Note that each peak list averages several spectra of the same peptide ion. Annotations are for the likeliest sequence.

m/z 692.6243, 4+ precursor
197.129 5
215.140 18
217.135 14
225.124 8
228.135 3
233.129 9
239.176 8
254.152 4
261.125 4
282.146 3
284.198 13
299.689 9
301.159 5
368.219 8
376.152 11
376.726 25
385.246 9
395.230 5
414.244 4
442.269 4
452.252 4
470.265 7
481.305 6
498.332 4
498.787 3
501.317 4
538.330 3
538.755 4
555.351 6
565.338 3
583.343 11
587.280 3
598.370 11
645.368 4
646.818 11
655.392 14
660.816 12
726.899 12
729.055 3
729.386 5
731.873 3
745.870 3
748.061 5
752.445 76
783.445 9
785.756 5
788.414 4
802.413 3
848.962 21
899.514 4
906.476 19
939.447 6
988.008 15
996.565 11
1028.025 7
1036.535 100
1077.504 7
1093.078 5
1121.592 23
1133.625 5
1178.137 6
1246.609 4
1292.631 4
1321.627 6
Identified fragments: y5 = 501.317; y6 = 598.370; y6²⁺ = 299.689; y7 = 655.392; y8 = 752.445; y8²⁺ = 376.726; y9 = 899.514; y10 = 996.565; y10²⁺ = 498.787; y11 = 1133.625; y12²⁺ = 645.368; y13²⁺ = 726.899; y14²⁺ = 783.445; y15²⁺ = 848.962; y16²⁺ = 906.476; y17²⁺ = 988.008; y18²⁺ = 1036.535; y19²⁺ = 1093.078; y19³⁺ = 729.055; y20²⁺ = 1121.592; y20³⁺ = 748.061; y21²⁺ = 1178.137; y21³⁺ = 785.756; b3 = 284.198; b6 = 583.343; y18-NH3²⁺ = 1028.025; b4-H2O = 395.230; b6-H2O = 565.338; a6 = 555.351; int. GLG = 228.135; int. PY-CO = 233.129; int. PY = 261.125; int. PYD = 376.152; y19³⁺+i = 729.386
Match: IGLELGLPYDMLYRHPFPGPGLGVR (prob. 0.99)
Mods: none
Chemical formula: C130H199N33O32S
Calculated monoisotopic mass: 2766.4680 Da
Explained intensity: 71%
Bonds covered: 18 of 24
Protein's organism: Escherichia coli
Order taken from the database: I1-L3, G21-R25

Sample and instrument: Sample organism: Escherichia coli. Fragment ions were generated by HCD.